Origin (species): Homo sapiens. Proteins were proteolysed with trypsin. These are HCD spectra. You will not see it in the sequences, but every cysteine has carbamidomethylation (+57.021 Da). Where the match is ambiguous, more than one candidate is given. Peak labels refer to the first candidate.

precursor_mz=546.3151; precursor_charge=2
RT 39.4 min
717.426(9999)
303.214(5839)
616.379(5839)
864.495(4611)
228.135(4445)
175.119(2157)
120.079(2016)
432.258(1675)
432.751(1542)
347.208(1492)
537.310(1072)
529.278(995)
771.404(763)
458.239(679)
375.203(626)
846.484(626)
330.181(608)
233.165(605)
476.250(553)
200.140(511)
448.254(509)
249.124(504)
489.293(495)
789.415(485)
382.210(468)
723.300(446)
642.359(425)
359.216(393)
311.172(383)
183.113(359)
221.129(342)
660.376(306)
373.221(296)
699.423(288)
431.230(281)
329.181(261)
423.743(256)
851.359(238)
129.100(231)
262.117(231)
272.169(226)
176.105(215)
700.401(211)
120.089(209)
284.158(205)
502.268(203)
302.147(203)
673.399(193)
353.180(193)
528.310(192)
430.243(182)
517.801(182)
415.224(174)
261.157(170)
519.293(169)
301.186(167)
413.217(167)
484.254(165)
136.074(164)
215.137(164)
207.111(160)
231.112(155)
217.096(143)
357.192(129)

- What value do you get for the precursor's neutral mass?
  In daltons, 1090.616, from (m/z − 1.00728) × 2.

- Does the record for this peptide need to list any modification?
  Modifications to report: none.

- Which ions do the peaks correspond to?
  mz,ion
175.119,y1 +R
303.214,y2 +K
432.258,y3 +E
616.379,y5 +AL
717.426,y6 +T
359.216,y6++
864.495,y7 +F
432.751,y7++
489.293,y8++ +L
517.801,y9++ +G
228.135,b3 +GGL
375.203,b4 +F
476.250,b5 +T
660.376,b7 +AL
789.415,b8 +E
528.310,y4-NH3
700.401,y6-NH3
846.484,y7-H2O
423.743,y7-H2O++
357.192,b4-H2O
458.239,b5-H2O
529.278,b6-H2O
642.359,b7-H2O
771.404,b8-H2O
200.140,a3
347.208,a4
448.254,a5
537.310,p-H2O++
221.129,int. FT-CO
231.112,int. FT-H2O
249.124,int. FT
120.079,immonium F

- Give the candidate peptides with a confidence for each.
  GGLFTALEKR
Confidence in the match: very high
Alternatives: -

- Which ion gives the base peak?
  The peak at m/z 717.426 is assigned to y6, which represents the last 6 residues (TALEKR), charge 1+.

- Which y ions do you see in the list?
  y1, y2, y3, y5, y6, y7, y8 and y9.

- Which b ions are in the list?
  b3, b4, b5, b7 and b8.